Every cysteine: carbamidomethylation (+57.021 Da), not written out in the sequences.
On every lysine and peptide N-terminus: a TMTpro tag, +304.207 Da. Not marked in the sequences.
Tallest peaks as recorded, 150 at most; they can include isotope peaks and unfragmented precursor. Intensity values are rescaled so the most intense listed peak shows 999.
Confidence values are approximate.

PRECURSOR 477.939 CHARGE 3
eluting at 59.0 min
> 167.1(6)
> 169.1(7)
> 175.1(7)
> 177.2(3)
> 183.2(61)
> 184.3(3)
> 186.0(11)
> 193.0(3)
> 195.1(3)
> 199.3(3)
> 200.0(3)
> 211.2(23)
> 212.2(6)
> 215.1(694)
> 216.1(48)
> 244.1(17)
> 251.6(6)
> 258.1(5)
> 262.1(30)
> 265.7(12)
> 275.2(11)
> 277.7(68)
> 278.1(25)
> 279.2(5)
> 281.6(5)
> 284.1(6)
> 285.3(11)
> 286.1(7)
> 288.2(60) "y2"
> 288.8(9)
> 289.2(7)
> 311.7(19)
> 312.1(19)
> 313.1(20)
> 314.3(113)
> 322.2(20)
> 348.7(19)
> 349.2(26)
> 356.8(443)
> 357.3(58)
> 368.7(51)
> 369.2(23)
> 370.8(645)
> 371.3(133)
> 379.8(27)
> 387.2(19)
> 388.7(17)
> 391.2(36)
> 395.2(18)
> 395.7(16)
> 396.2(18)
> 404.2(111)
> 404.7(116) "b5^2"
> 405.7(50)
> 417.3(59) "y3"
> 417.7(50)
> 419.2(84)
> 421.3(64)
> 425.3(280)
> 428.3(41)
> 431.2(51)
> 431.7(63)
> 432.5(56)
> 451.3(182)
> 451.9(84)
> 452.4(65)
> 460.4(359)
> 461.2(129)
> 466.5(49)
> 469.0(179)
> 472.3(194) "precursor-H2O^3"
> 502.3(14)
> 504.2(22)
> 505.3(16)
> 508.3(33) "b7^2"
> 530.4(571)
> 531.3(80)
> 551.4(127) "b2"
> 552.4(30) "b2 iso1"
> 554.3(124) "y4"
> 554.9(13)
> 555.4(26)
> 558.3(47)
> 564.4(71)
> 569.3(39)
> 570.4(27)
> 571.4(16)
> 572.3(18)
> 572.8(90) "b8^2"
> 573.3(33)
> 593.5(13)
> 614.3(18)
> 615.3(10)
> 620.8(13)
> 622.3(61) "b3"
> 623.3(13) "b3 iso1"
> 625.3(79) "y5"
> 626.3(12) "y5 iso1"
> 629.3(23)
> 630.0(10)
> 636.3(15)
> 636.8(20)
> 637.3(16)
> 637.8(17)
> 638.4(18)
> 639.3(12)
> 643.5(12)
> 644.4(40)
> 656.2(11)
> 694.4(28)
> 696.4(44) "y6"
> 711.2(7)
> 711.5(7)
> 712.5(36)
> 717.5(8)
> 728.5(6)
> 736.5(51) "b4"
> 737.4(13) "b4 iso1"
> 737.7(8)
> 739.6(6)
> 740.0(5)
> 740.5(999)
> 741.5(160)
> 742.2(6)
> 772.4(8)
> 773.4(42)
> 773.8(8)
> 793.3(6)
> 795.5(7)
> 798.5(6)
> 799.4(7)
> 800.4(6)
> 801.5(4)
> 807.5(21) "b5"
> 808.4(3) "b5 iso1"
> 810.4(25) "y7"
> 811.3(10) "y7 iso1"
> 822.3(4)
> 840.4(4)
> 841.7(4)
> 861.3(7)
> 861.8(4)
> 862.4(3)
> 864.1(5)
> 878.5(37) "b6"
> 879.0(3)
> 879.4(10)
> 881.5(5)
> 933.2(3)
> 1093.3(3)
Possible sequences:
  FVANAAHELR [90%]
Theoretical neutral mass: 1430.7955 Da; Backbone bonds with an ion: 7 of 9; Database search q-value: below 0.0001; Source protein: histidine kinase (KY5_7447, A0A291QLZ6); Position in protein: 196-205; Organism: Streptomyces formicae; Precursor neutral mass: 1430.795 Da

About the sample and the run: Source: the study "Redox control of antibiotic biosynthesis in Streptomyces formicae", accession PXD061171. Sample species: Streptomyces formicae. Sample conditions: material: whole-cell biomass; medium: SFM agar; time: 5 days growth. The sample was digested using trypsin. Instrument used: Orbitrap Eclipse. Fragmentation used: CID. Fragment masses are of low resolution, good to about 0.5 m/z.